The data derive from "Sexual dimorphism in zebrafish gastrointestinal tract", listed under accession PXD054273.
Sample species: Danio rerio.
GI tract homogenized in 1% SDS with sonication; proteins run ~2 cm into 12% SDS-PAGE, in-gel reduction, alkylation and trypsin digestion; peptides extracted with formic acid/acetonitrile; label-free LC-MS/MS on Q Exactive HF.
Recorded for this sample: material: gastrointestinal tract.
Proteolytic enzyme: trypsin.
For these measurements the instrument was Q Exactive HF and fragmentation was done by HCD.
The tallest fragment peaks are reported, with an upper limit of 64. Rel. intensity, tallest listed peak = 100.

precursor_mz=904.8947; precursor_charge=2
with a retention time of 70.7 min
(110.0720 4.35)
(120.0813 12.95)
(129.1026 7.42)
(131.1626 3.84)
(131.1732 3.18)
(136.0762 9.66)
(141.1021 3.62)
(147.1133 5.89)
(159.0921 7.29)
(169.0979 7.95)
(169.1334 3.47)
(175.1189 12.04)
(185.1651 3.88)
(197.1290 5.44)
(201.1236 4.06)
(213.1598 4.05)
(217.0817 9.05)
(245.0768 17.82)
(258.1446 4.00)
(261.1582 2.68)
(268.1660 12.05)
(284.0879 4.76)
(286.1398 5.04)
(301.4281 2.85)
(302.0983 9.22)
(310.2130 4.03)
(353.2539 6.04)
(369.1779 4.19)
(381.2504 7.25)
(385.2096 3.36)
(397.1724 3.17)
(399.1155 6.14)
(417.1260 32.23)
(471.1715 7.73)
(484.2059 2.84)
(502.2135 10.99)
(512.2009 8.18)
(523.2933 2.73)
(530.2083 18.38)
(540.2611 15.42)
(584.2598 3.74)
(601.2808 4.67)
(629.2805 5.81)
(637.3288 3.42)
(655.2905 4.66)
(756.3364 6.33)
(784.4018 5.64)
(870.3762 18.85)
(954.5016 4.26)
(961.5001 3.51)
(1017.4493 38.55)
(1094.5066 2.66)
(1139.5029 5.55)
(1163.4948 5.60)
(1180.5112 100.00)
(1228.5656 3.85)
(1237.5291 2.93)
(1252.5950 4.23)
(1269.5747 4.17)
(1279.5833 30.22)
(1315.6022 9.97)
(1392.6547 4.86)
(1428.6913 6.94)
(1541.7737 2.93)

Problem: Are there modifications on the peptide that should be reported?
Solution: No, nothing to report.

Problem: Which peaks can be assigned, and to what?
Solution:
175.12: y1+ +R
540.26: y4+ +YAM
655.29: y5+ +D
756.34: y6+ +T
870.38: y7+ +N
1017.45: y8+ +F
1180.51: y9+ +Y
1279.58: y10+ +V
1392.65: y11+ +L
245.08: b2+ +DE
302.10: b3+ +G
417.13: b4+ +D
530.21: b5+ +L
629.28: b6+ +V
1163.49: y9-NH3+
284.09: b3-H2O+
399.12: b4-H2O+
512.20: b5-H2O+
217.08: a2+
502.21: a5+
601.28: a6+
185.17: int. LV-CO
213.16: int. LV
286.14: int. GDL
385.21: int. GDLV
523.29: int. LVYF
120.08: immonium F
136.08: immonium Y

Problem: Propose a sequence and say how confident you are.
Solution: DEGDLVYFNTDYAMR [high]
Probably mixed in: APVIISNC(cam)GIFNTFQK [z=2] - y1+ 147.11, b2+ 169.10, b3+ 268.17, b4+ 381.25, y5+ 637.33, y6+ 784.40, y8+ 954.50, y12+ 1428.69, y13+ 1541.77